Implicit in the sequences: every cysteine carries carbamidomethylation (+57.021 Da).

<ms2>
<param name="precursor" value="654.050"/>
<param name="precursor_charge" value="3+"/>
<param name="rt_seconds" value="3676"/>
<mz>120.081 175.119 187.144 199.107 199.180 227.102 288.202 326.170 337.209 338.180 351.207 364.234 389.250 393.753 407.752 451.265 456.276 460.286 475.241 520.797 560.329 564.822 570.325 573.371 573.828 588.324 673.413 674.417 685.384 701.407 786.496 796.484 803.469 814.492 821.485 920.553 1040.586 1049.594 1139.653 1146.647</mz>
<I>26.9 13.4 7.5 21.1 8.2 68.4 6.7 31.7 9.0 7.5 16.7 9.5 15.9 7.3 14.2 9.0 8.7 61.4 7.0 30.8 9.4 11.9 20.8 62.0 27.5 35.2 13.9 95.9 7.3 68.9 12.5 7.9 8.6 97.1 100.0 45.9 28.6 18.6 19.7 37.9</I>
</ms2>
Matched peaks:
m/z 821.485: y7
m/z 814.492: b7
m/z 674.417: y6
m/z 701.407: b6
m/z 227.102: int PE
m/z 573.371: y5
m/z 460.286: y4
m/z 920.553: y8
m/z 1146.647: y10
m/z 588.324: b5
m/z 326.170: int PEV
m/z 520.797: b9²⁺
m/z 1040.586: b9
m/z 573.828: y10²⁺
m/z 120.081: imm F
m/z 199.107: int PE-CO
m/z 570.325: b10²⁺
m/z 1139.653: b10
m/z 1049.594: y9
m/z 351.207: b6²⁺
m/z 389.250: y3
m/z 407.752: b7²⁺
m/z 673.413: a6
m/z 175.119: y1
m/z 786.496: a7
m/z 564.822: y10-H2O²⁺
m/z 364.234: b3
m/z 560.329: a5
m/z 451.265: b4
m/z 456.276: b8²⁺
m/z 803.469: y7-H2O
m/z 199.180: a2
m/z 796.484: b7-H2O
m/z 338.180: int LHS
m/z 685.384: b12-H2O²⁺
m/z 475.241: int LHSH
m/z 288.202: y2
Peptide: LLHSHLLPEVFTLATLR, probability 99%
Mods: none | Calculated mass: 1959.1306 Da | Explained intensity: 98% | Protein match: Polyunsaturated fatty acid lipoxygenase ALOX15B (ALOX15B, O15296) | Position in protein: 374-390 | Taxon: Homo sapiens | Precursor neutral mass: 1959.128 Da

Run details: Sampled organism(s): Homo sapiens. The technique used to fragment the peptides was HCD.